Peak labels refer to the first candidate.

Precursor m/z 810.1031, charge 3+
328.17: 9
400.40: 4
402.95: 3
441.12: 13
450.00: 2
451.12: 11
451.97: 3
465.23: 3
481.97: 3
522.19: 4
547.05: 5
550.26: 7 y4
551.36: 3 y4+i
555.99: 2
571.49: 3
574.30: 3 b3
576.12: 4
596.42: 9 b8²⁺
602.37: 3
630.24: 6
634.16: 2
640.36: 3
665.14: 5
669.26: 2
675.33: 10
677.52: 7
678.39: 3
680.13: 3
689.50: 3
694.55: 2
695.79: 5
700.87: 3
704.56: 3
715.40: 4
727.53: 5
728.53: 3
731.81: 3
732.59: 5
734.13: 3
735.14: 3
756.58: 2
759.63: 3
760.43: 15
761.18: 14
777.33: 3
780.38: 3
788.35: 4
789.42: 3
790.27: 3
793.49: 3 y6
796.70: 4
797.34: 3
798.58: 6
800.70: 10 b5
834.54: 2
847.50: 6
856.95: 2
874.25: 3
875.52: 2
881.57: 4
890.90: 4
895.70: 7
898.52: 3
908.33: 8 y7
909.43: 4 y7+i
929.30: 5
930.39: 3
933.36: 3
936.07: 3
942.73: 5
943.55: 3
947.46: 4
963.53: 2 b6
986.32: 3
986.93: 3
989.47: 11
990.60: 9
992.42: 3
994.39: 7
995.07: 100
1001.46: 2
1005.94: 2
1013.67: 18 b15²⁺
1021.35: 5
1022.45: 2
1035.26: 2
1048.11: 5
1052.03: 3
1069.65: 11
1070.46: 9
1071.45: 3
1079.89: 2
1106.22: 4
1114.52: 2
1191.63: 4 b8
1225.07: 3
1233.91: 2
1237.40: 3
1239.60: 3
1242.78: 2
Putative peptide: (itraq8)-LGVLIYEVSELDDQFIDR
ID confidence: fairly high, 90%
Not ruled out: none
Modified residues: an iTRAQ 8-plex tag on the N-terminus | Calculated mass: 2427.2840 Da | Mass error: +1.4 ppm | Matched intensity: 13% | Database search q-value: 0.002 | Protein match: Sphingolipid long chain base-responsive protein PIL1 (PIL1, P53252) | Protein's organism: Saccharomyces cerevisiae | Neutral mass: 2427.287 Da | Order not fixed by the main ion series: L1-V3, E7-V8, S9-L11, D13-Q14, I16-R18

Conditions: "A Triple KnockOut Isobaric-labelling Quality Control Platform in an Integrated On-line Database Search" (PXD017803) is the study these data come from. Sample: Saccharomyces cerevisiae. Peptides were generated by digestion with trypsin. The experiment used CID for fragmentation. MS2 resolution: low (0.5 m/z tolerance).